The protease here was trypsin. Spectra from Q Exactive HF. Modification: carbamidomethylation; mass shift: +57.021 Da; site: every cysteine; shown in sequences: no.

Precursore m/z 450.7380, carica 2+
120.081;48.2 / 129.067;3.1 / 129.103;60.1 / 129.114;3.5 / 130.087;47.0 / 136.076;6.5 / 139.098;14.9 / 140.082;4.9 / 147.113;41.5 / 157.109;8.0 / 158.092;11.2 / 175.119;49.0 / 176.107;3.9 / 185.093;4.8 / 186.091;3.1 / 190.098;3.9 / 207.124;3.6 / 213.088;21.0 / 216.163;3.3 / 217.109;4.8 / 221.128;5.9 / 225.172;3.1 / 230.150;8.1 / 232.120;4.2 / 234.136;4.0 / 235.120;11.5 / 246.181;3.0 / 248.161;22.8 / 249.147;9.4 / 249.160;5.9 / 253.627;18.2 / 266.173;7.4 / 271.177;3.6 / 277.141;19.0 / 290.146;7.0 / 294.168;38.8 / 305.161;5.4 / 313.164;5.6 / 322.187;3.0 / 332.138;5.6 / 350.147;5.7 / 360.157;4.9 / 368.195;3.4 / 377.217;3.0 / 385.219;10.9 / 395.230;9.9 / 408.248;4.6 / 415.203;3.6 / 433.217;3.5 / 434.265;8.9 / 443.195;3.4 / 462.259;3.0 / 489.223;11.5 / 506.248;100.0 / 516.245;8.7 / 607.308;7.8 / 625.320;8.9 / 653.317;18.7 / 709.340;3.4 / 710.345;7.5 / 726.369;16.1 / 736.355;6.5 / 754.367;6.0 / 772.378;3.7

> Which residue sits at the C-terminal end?
Lysine [K].

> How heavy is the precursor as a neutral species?
A neutral mass of 899.461 Da follows from (m/z − 1.00728) × 2.

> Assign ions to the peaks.
147.11 = y1 +K, 248.16 = y2 +T, 395.23 = y3 +F, 607.31 = y5 +PD, 294.17 = b2 +RH, 506.25 = b4 +PD, 253.63 = b4(2+), 653.32 = b5 +F, 754.37 = b6 +T, 129.10 = y1-H2O, 130.09 = y1-NH3, 230.15 = y2-H2O, 377.22 = y3-H2O, 277.14 = b2-NH3, 489.22 = b4-NH3, 736.36 = b6-H2O, 129.11 = a1, 266.17 = a2, 625.32 = a5, 726.37 = a6, 185.09 = int(PD-CO), 207.12 = int(HP-CO), 213.09 = int(PD), 235.12 = int(HP), 350.15 = int(HPD), 360.16 = int(PDF), 120.08 = Imm-F

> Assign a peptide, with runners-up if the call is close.
RHPDFTK (prob. 0.98)

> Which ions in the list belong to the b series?
b2, b4, b5 and b6.

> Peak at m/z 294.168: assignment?
Identity of m/z 294.168: b2 - the first 2 residues (RH), charge 1+.

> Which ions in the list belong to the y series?
y1, y2, y3 and y5.

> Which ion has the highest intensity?
The ion at m/z 506.248 is b4, corresponding to the first 4 residues (RHPD), charge 1+.